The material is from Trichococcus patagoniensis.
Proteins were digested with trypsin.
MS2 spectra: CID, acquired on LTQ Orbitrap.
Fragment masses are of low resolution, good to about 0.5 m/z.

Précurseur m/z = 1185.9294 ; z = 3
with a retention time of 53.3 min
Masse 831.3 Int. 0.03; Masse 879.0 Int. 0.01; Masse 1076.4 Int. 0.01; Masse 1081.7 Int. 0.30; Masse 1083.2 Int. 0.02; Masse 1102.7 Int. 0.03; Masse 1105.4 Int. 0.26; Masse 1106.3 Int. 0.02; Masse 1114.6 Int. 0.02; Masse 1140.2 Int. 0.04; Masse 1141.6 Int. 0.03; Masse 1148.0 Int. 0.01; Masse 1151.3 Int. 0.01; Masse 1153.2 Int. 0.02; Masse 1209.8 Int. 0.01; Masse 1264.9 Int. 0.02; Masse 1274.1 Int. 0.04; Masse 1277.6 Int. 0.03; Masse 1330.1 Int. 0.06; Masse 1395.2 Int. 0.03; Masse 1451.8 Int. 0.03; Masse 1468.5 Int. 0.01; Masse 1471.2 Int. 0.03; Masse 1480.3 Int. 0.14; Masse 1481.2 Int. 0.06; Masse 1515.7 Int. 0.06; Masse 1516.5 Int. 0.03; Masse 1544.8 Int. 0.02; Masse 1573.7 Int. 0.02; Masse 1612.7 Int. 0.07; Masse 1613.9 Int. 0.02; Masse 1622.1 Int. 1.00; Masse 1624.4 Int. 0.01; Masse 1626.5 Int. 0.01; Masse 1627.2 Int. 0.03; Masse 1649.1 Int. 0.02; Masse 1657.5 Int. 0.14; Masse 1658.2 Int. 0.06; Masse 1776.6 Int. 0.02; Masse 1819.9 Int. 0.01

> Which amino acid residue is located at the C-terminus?
That is lysine (K).

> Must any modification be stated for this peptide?
No reportable modification.

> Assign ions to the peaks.
| m/z | ion |
|---|---|
| 831.3 | y7 |
| 1081.7 | y30³⁺ |
| 1102.7 | y20²⁺ |
| 1105.4 | y31³⁺ |
| 1140.2 | b22²⁺ |
| 1277.6 | y11 |
| 1330.1 | y24²⁺ |
| 1451.8 | y26²⁺ |
| 1480.3 | y27²⁺ or b28²⁺ |
| 1515.7 | y28²⁺ |
| 1544.8 | b29²⁺ |
| 1612.7 | y30-H2O²⁺ |
| 1622.1 | y30²⁺ |
| 1657.5 | y31²⁺ |

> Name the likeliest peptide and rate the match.
NQAPDAGNEIQLTDAIESLNAIHPLVAYEYTGK
P(correct): 99%
Alternative assignments: n/a

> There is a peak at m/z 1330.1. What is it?
The ion y24²⁺ gives the peak at m/z 1330.1; it corresponds to the last 24 residues (IQLTDAIESLNAIHPLVAYEYTGK), charge 2+.

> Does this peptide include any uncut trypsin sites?
It has none.

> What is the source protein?
UTP--glucose-1-phosphate uridylyltransferase (C8U37_102144, A0A2T5IQD7), residues 219 to 251.